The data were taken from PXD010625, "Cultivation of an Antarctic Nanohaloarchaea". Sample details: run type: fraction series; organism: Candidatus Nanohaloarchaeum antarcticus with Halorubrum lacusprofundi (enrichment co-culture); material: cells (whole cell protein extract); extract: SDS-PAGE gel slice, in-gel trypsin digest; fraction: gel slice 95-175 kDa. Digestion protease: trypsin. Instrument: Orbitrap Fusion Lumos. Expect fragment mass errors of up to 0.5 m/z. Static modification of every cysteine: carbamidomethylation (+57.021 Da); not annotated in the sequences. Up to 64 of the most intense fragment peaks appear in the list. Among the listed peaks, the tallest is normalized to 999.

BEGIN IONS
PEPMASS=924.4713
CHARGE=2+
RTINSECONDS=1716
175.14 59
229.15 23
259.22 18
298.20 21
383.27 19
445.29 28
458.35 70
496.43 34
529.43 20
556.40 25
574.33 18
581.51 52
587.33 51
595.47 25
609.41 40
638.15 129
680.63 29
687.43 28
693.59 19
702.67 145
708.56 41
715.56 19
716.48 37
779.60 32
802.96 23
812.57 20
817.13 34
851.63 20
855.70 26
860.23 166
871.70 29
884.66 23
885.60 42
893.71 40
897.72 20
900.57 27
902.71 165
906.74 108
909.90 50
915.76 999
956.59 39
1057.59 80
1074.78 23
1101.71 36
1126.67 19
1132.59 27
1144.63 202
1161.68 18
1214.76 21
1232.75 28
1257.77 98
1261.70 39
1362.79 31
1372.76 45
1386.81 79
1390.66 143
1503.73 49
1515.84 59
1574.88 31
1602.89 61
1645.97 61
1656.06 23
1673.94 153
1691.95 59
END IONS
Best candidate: ESVEELSTTREEIVAR 0.99
Bond coverage: 10 of 15 | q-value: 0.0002 | Precursor neutral mass: 1846.928 Da
Assignments:
175.14	y_1
229.15	y_2-NH3
298.20	b_3-H2O
445.29	b_4
458.35	y_4
556.40	b_5-H2O
574.33	b_5
581.51	y_10^2
587.33	y_5
638.15	y_11^2
687.43	b_6
702.67	y_12^2
716.48	y_6
860.23	y_15^2
915.76	precursor-H2O^2
956.59	y_8-NH3
1057.59	y_9-NH3
1132.59	b_10
1144.63	y_10-NH3
1161.68	y_10
1257.77	y_11-NH3
1261.70	b_11
1372.76	b_12-H2O
1386.81	y_12-NH3
1390.66	b_12
1503.73	b_13
1515.84	y_13-NH3
1574.88	a_14
1602.89	b_14
1673.94	b_15